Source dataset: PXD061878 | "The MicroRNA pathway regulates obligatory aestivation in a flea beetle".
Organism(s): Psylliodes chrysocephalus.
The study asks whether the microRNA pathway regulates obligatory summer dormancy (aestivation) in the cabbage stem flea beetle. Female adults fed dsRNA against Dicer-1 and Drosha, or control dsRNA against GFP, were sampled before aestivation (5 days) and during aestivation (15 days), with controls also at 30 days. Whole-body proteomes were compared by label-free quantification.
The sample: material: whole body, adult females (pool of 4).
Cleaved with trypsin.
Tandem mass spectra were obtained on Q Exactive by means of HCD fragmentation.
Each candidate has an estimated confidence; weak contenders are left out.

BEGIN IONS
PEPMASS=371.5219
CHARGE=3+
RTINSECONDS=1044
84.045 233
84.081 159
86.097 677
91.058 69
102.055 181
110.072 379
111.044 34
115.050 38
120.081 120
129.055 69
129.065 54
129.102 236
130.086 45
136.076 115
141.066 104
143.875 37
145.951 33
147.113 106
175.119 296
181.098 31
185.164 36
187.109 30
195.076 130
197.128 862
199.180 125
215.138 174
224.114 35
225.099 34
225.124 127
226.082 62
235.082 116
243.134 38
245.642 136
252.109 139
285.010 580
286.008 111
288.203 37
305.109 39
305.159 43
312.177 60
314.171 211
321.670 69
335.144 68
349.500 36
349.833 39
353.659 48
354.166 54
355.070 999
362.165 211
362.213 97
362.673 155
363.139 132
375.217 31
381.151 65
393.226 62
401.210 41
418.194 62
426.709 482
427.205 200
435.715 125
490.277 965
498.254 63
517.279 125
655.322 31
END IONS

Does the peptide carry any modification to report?
No.

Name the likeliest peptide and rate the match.
ELENHPAFR
Chance of being right: 95%

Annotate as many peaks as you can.
| m/z | ion |
|---|---|
| 84.045 | Imm-E-H2O |
| 86.097 | Imm-L/I |
| 102.055 | a1 |
| 110.072 | Imm-H |
| 120.081 | Imm-F |
| 175.119 | y1 |
| 215.138 | a2 |
| 224.114 | internal NH-CO |
| 225.124 | b2-H2O |
| 243.134 | b2 |
| 245.642 | y4^2 |
| 252.109 | internal NH |
| 305.159 | y2-NH3 |
| 314.171 | y5^2 |
| 354.166 | b3-H2O |
| 363.139 | internal ENH-H2O |
| 375.217 | y3-H2O |
| 381.151 | internal ENH |
| 393.226 | y3 |
| 426.709 | y7-H2O^2 |
| 427.205 | y7-NH3^2 |
| 435.715 | y7^2 |
| 490.277 | y4 |

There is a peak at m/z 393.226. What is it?
m/z 393.226 is assigned as y3, that is, the last 3 residues (AFR), charge 1+.

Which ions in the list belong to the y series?
y1, y3, y4, y5 and y7.

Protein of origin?
maleylacetoacetate isomerase (PSYICH_LOCUS11012, A0A9P0D2C6), residues 202 to 210.